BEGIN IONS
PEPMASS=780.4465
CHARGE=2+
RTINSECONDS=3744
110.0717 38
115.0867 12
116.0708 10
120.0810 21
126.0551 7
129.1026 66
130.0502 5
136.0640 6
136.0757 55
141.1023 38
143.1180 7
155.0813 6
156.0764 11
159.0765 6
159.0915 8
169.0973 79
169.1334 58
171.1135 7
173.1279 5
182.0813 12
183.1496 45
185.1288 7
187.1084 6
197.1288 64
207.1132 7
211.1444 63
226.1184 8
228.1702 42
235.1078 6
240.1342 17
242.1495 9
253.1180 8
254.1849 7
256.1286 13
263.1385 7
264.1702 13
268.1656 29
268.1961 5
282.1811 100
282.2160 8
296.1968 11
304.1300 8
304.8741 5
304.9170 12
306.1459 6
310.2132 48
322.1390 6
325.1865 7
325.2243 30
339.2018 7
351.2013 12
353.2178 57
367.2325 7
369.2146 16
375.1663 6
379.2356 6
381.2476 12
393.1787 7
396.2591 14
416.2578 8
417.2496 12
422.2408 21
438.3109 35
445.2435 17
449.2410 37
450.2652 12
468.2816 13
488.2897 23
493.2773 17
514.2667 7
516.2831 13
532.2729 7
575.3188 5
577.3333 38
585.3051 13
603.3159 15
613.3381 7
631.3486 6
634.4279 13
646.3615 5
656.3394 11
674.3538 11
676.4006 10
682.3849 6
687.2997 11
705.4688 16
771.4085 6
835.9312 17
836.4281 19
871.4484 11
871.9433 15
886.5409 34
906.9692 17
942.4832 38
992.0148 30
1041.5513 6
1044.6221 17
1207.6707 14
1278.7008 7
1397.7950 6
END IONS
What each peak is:
Imm-Y	136.08
a2	141.10
b2	169.10
y1	182.08
y2-H2O	235.11
y2	253.12
a3	254.18
internal SAP	256.13
b3-H2O	264.17
internal PVA	268.17
b3	282.18
internal AYS-H2O	304.13
internal PIV	310.21
internal AYS	322.14
a4	325.22
b4	353.22
internal SAPI	369.21
internal APIV	381.25
internal AYSA	393.18
internal KPVA	396.26
internal PIVK	438.31
internal PLAY	445.24
y4	449.24
a5	488.29
b5	516.28
internal PLAYS	532.27
a6	575.32
y5	577.33
b6-H2O	585.31
b6	603.32
y12-NH3 2+	631.35
internal PIVKPV	634.43
b7-H2O	656.34
b7	674.35
y6	676.40
b8	771.41
y8	886.54
y10	1044.62
y11	1207.67
y12	1278.70
What it could be:
  APLAYSAPIVKPVAY, 99%
Mods: none
Molecular formula: C76H118N16O19
Monoisotopic mass: 1558.8759 Da
Precursor error: +1.6 ppm
Bonds covered: 12 of 14
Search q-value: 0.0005

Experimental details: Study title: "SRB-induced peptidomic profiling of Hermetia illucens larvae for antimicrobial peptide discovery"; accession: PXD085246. This one is from Hermetia illucens. The study looks for antimicrobial peptides that black soldier fly larvae make when challenged with the sulfate-reducing bacterium Desulfovibrio vulgaris. Fifth-instar larvae injected with D. vulgaris were compared with untreated control larvae by peptidomics, and upregulated peptides were screened as antimicrobial candidates. Conditions of this sample: material: whole larvae; time: fifth-instar larvae, 24 h after challenge; treatment: untreated control; extract: 8 M urea lysate, ultrafiltration filtrate (peptides). Digestion protocol: none (no protease). Precursors were fragmented using HCD; instrument: Q Exactive HF-X.